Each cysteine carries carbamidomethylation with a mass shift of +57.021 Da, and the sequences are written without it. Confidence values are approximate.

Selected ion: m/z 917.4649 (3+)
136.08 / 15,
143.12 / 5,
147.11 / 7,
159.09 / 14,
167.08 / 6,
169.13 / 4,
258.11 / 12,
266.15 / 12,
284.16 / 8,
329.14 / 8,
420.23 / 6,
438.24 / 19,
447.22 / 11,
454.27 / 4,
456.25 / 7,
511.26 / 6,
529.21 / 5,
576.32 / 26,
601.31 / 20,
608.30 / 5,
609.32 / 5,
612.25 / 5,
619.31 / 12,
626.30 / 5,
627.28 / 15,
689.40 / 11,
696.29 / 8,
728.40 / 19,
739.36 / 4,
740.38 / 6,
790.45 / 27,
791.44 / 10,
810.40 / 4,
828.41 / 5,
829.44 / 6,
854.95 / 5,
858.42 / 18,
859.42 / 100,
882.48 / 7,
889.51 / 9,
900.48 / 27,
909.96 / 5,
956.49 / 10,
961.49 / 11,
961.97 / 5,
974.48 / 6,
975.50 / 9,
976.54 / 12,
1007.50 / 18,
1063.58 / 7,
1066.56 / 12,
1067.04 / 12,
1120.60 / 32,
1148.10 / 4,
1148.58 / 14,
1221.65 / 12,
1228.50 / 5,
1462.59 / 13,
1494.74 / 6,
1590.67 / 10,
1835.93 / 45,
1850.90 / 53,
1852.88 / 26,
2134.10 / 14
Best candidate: TAPSVYPLAPVCGDTTGSSVTLGCLVK
Confidence: 99%
PTMs: only the fixed ones
Monoisotopic mass: 2749.3667 Da
Precursor error: +2.3 ppm
Share of listed intensity explained: 44%
Bonds covered: 14 of 26
Termini: one end was not made by the enzyme
Order not shown by the fragments: T1-V5, P7-L8, P10-C12, G13-T15, G23-V26
What each peak is:
mz,ion
136.08,imm Y
147.11,y1
266.15,int. PSV-H2O
284.16,int. PSV
438.24,b5-H2O
447.22,int. PSVY
456.25,b5
529.21,int. PVCGD
576.32,y5
601.31,b6-H2O
619.31,b6
689.40,y6
739.36,y15-NH3 2+
790.45,y7
829.44,b8
882.48,b9-H2O
889.51,y8
900.48,b9
961.49,y19 2+
976.54,y9
1063.58,y10
1066.56,y21 2+
1120.60,y11
1221.65,y12
1494.74,y15
1850.90,y18

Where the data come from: This sample is of Homo sapiens origin. The sample: strain: HEK293T; material: cell lysate immunoprecipitate; genotype: overexpression of tagged ZMYND8, ubiquitin and SPOP. Protease for the digest: trypsin. Instrument used: LTQ Orbitrap Elite. Processing: isotope clusters collapsed and converted to charge 1; other peaks left as measured.